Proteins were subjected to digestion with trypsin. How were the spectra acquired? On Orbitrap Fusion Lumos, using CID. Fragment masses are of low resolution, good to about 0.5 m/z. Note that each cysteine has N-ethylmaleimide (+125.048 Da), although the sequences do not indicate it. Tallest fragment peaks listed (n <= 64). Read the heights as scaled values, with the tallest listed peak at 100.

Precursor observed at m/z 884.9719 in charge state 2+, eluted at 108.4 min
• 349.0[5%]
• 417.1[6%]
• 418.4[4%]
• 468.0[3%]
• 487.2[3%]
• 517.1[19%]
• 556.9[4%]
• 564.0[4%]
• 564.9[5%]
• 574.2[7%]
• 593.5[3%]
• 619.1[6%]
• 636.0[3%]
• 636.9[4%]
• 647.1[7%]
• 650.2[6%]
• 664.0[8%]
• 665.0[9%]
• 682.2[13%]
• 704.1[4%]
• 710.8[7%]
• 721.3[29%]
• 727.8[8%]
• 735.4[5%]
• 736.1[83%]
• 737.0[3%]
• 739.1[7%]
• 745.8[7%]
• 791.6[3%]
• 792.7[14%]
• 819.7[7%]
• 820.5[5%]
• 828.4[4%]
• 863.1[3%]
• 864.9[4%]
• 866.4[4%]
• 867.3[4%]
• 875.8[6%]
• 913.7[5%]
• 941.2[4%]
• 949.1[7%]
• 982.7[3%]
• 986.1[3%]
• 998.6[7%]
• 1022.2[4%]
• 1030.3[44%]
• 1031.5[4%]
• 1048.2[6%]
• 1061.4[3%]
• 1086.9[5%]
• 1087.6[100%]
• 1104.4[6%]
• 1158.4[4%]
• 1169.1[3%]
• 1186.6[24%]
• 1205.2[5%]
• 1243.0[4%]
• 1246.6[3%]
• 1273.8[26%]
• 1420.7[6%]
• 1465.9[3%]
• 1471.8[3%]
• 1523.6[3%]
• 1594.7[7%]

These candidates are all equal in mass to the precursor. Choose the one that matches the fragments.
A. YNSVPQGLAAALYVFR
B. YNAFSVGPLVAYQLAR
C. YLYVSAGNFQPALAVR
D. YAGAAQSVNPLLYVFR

Choice B (YNAFSVGPLVAYQLAR).

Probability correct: 99%
Ion assignments: 1087.6 y10, 1030.3 y9, 721.3 y6, 1273.8 y12, 1186.6 y11, 682.2 b6, 665.0 b6-17, 664.0 b6-18, 1594.7 b15, 710.8 y13(2+), 739.1 b7, 650.2 y5, 1420.7 y13, 875.8 parent-18(2+), 349.0 b3, 487.2 y4, 1523.6 b14, 468.0 a4